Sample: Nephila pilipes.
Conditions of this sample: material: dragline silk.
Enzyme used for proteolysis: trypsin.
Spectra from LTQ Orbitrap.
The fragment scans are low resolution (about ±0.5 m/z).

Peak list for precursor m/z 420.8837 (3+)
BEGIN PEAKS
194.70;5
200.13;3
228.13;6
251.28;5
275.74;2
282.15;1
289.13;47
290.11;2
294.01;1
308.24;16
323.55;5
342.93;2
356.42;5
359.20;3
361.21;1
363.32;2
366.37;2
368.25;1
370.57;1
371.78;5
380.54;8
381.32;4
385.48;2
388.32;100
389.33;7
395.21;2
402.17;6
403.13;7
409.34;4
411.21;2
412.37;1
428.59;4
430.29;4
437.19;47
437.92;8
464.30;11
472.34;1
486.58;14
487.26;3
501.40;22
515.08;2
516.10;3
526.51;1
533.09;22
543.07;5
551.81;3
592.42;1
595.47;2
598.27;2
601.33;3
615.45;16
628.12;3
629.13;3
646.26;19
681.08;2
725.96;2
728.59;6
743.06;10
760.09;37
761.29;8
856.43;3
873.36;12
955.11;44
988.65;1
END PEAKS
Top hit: ASNEMLNLVNR (99%)
Modifications: none; Formula: C51H89N17O18S; Precursor error: +0.0 ppm; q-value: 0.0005; Protein: Major ampullate spidroin 3B variant 1 (MaSp3B1, A0A8X6QY90); Residues: 551-561; Neutral mass: 1259.629 Da; Peptide ends: one end was not made by the enzyme; Order not fixed by the main ion series: A1-S2, N3-E4, N10-R11
Assigned peaks:
BEGIN PEAKS
194.70;5 = y3++
200.13;3 = unknown
228.13;6 = unknown
251.28;5 = y4++
275.74;2 = unknown
282.15;1 = unknown
289.13;47 = y2+
290.11;2 = unknown
294.01;1 = unknown
308.24;16 = y5++
323.55;5 = unknown
342.93;2 = unknown
356.42;5 = unknown
359.20;3 = unknown
361.21;1 = unknown
363.32;2 = unknown
366.37;2 = unknown
368.25;1 = unknown
370.57;1 = unknown
371.78;5 = unknown
380.54;8 = unknown
381.32;4 = unknown
385.48;2 = unknown
388.32;100 = y3+
389.33;7 = y3+ iso1
395.21;2 = unknown
402.17;6 = b4+
403.13;7 = unknown
409.34;4 = unknown
411.21;2 = unknown
412.37;1 = unknown
428.59;4 = unknown
430.29;4 = y7++
437.19;47 = b8++
437.92;8 = unknown
464.30;11 = unknown
472.34;1 = unknown
486.58;14 = b9++ or y8-NH3++
487.26;3 = unknown
501.40;22 = y4+
515.08;2 = unknown
516.10;3 = unknown
526.51;1 = unknown
533.09;22 = b5+
543.07;5 = unknown
551.81;3 = y9++
592.42;1 = unknown
595.47;2 = unknown
598.27;2 = unknown
601.33;3 = unknown
615.45;16 = y5+
628.12;3 = unknown
629.13;3 = unknown
646.26;19 = b6+
681.08;2 = unknown
725.96;2 = unknown
728.59;6 = y6+
743.06;10 = unknown
760.09;37 = b7+
761.29;8 = b7+ iso1
856.43;3 = unknown
873.36;12 = b8+
955.11;44 = unknown
988.65;1 = unknown
END PEAKS